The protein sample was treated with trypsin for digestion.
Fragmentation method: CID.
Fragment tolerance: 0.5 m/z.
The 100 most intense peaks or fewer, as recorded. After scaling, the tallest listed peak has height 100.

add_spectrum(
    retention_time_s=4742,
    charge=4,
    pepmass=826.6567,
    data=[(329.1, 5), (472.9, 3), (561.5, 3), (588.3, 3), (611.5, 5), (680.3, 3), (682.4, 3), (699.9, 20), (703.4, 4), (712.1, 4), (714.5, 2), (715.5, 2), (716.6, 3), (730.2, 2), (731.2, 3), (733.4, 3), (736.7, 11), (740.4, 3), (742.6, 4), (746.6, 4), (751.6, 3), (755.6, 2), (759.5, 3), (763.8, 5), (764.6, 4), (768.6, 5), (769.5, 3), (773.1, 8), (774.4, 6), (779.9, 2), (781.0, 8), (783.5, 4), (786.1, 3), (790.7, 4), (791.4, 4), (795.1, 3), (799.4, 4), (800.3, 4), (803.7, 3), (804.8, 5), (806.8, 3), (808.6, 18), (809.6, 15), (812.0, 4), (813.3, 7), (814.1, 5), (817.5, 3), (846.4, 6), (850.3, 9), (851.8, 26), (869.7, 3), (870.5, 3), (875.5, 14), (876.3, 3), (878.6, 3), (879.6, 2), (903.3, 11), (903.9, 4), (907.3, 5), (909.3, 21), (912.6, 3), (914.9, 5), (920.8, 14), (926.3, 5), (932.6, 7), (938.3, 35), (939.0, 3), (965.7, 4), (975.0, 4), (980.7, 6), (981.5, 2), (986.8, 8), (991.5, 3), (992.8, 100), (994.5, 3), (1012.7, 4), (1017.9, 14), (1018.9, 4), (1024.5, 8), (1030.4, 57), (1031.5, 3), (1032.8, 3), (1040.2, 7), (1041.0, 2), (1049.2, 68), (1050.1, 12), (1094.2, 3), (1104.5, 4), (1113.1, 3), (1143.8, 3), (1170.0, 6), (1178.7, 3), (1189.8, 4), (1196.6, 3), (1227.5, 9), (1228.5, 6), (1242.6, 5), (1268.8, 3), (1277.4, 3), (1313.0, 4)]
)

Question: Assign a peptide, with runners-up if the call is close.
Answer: SQIYSTAVDNQPSVDVHVLQGER(+10)PM(ox)AADNK(+8)
Certainty: 99%

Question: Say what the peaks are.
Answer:
y_19²⁺	1049.2
y_19³⁺	699.9
y_22²⁺ +DNQ	1227.5
y_23³⁺ +V	851.8
y_24³⁺ +A	875.5
y_25³⁺ +T	909.3
y_26³⁺ +S	938.3
y_27³⁺ +Y	992.8
y_28³⁺ +I	1030.4
b_6	680.3
y_25-H2O³⁺	903.3
y_15²⁺ or b_8	850.3
y_27-H2O³⁺ or y_27-NH3³⁺	986.8
y_28-H2O³⁺ or y_28-NH3³⁺	1024.5

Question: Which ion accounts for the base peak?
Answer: The peak at m/z 992.8 is y_27³⁺: the last 27 residues (YSTAVDNQPSVDVHVLQGERPMAADNK), charge 3+.

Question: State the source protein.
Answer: Chaperone protein DnaK (dnaK, A6QHC3), residues 393 to 422.

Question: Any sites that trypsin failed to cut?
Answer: Zero.

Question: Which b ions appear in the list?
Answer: b6.